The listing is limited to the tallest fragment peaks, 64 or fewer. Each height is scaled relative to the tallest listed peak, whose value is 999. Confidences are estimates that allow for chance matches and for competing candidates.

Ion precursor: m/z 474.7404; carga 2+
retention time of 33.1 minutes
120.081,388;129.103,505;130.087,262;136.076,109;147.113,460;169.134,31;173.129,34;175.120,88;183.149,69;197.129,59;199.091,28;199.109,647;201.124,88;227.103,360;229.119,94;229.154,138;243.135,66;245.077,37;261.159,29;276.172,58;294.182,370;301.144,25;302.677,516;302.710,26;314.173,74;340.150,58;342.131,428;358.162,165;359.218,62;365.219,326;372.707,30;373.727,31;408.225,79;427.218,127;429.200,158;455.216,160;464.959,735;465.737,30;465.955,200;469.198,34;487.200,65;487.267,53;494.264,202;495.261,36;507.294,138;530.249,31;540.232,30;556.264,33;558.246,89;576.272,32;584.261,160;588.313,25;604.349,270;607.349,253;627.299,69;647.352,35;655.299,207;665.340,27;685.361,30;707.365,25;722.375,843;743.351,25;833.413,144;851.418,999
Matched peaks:
147.113  y1 +K
294.182  y2 +F
365.219  y3 +A
494.264  y4 +E
607.349  y5 +I
722.375  y6 +D
851.418  y7 +E
227.103  b2 +PE
342.131  b3 +D
455.216  b4 +I
584.261  b5 +E
655.299  b6 +A
129.103  y1-H2O
130.087  y1-NH3
276.172  y2-H2O
833.413  y7-H2O
199.109  a2
427.218  a4
556.264  a5
627.299  a6
465.737  precursor-H2O^2
201.124  int. DI-CO
229.119  int. DI
243.135  int. IE
245.077  int. ED
314.173  int. IEA
340.150  int. EDI-H2O
358.162  int. EDI
429.200  int. DIEA
120.081  Imm-F
Possible identities: {"PEDIEAFK": 0.99}
Mods: none
Chemical formula: C43H65N9O15
Mass error: +6.6 ppm
Explained intensity: 71%
Bond coverage: 7 of 7
Source protein: Dihydrolipoyllysine-residue acetyltransferase component of pyruvate dehydrogenase complex, mitochondrial (DLAT, P10515)
Location: 170-177
Protein's organism: Homo sapiens

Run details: Organism of origin: Homo sapiens. For digestion, trypsin was used. MS2 fragmentation method: HCD.